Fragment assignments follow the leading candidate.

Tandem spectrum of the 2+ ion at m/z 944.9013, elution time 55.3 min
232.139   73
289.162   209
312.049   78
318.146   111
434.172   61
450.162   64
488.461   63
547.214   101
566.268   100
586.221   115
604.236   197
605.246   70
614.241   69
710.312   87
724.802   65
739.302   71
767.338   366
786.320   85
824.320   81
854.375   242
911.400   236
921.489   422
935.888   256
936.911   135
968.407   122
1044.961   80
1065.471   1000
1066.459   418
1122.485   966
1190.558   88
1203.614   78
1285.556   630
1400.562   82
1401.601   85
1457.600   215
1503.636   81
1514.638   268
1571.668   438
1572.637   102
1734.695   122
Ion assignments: y2 = 232.139; y3 = 289.162; y6 = 566.268; y8 = 710.312; y9 = 767.338; y10 = 854.375; y11 = 911.400; y12 = 968.407; y13 = 1065.471; y14 = 1122.485; y15 = 1285.556; y16 = 1400.562; y17 = 1457.600; y18 = 1514.638; y19 = 1571.668; y19^2 = 786.320; y20 = 1734.695; b3 = 318.146; b7 = 604.236; b9 = 824.320; b7-H2O = 586.221; precursor-H2O^2 = 935.888; internal-PYGGGN(deam) = 547.214
Plausible peptides:
#1 GPYGGGN(deam)YGPGGSGGSGGYGGR (confident)
Mods: deamidation on N7
Share of listed intensity explained: 75%
Bonds covered: 16 of 21
Source protein: Heterogeneous nuclear ribonucleoproteins A2/B1 (HNRNPA2B1, P22626)
Protein's organism: Homo sapiens
Order taken from the database: G1-P2, G15-S16, G17-Y19, G21-R22

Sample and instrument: The sample derives from Homo sapiens. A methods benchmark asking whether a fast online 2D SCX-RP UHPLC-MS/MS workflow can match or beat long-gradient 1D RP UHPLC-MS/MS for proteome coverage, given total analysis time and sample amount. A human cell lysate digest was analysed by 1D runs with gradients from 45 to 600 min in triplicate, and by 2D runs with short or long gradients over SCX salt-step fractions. Conditions of this sample: run type: fraction series; material: cell lysate tryptic digest; method: 2D SCX-RP UHPLC-MS/MS, long gradients; fraction: SCX 20 mM salt step. Fragmentation technique: HCD.